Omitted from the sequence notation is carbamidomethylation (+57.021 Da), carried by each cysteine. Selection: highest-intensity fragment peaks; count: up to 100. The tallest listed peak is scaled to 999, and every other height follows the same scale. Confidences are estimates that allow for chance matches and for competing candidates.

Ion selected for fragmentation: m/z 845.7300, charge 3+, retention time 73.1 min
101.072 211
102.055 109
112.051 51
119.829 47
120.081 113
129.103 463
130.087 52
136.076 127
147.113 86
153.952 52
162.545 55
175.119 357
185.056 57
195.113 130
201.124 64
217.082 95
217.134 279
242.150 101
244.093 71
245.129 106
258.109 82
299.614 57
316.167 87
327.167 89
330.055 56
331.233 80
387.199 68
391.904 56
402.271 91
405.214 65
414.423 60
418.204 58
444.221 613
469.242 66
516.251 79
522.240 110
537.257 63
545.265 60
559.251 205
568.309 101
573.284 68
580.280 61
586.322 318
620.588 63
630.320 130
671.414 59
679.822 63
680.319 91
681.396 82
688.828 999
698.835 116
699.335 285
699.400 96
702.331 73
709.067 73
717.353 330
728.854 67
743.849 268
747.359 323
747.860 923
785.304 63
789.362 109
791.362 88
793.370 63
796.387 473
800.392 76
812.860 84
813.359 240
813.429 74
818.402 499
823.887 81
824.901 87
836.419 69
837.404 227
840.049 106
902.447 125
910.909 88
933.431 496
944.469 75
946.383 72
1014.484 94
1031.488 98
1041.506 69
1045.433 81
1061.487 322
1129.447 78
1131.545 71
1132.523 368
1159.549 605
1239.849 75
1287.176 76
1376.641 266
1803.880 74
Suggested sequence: VKEESSELEQPFAQDTSSVGPDR, probability 99%
Modifications: none
Calculated monoisotopic mass: 2534.1773 Da
Explained intensity: 52%
Backbone bonds with an ion: 14 of 22
Neutral mass: 2534.168 Da
What each peak is:
| m/z | ion |
|---|---|
| 175.12 | y1 +R |
| 387.20 | y3 +PD |
| 444.22 | y4 +G |
| 630.32 | y6 +SV |
| 717.35 | y7 +S |
| 818.40 | y8 +T |
| 933.43 | y9 +D |
| 1061.49 | y10 +Q |
| 1132.52 | y11 +A |
| 1376.64 | y13 +PF |
| 688.83 | y13^2 |
| 573.28 | b5 |
| 789.36 | b7 +SE |
| 902.45 | b8 +L |
| 1031.49 | b9 +E |
| 516.25 | b9^2 |
| 1159.55 | b10 +Q |
| 580.28 | b10^2 |
| 800.39 | y8-H2O |
| 522.24 | y10-H2O^2 |
| 679.82 | y13-H2O^2 |
| 680.32 | y13-NH3^2 |
| 743.85 | y14-H2O^2 |
| 728.85 | b13-H2O^2 |
| 793.37 | b14-NH3^2 |
| 217.08 | int(ES) |
| 217.13 | int(PF-CO) |
| 244.09 | int(QD) |
| 245.13 | int(PF) |
| 258.11 | int(EQ) |
| 316.17 | int(PFA) |
| 559.25 | int(PFAQD) |
| 101.07 | imm(Q) |
| 102.06 | imm(E) |
| 120.08 | imm(F) |

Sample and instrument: The specimen is from Homo sapiens. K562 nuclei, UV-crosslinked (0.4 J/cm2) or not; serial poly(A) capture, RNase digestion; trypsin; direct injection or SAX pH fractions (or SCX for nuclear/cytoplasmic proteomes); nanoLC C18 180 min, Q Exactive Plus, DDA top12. Sample conditions: strain: K562; material: nuclear fraction; extract: total protein; method: nanoLC-MS/MS Q Exactive Plus, data-dependent. Precursor fragmentation: HCD.